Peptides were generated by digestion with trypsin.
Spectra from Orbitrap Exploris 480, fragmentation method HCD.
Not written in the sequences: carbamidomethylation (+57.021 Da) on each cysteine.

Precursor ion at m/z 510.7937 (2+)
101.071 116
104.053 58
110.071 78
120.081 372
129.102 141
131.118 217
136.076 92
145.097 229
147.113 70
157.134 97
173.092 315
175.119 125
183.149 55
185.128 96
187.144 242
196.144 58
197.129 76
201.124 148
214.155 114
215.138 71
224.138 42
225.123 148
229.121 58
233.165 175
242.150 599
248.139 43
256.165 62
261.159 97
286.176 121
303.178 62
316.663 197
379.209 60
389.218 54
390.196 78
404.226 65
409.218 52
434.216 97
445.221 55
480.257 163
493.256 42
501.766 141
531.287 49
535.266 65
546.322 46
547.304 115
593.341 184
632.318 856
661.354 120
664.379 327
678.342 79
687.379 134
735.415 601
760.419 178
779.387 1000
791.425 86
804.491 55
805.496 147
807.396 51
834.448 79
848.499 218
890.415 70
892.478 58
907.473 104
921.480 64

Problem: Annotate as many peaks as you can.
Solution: [(175.12, "y1 +R"), (409.22, "y3 +AY"), (480.26, "y4 +A"), (593.34, "y5 +L"), (664.38, "y6 +A"), (735.42, "y7 +A"), (848.50, "y8 +I"), (173.09, "b2 +TA"), (286.18, "b3 +I"), (145.10, "a2"), (256.17, "internal-AIA"), (136.08, "imm. Y")]

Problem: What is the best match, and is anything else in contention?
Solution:
  TAIAALAAYR, probability 0.99

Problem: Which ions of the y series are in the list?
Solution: y1, y3, y4, y5, y6, y7 and y8.

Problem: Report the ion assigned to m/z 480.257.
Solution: You are looking at y4 at m/z 480.257, which corresponds to the last 4 residues (AAYR), charge 1+.

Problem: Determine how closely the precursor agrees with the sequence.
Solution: We calculate m/z 510.7955, so the error is -3.5 ppm.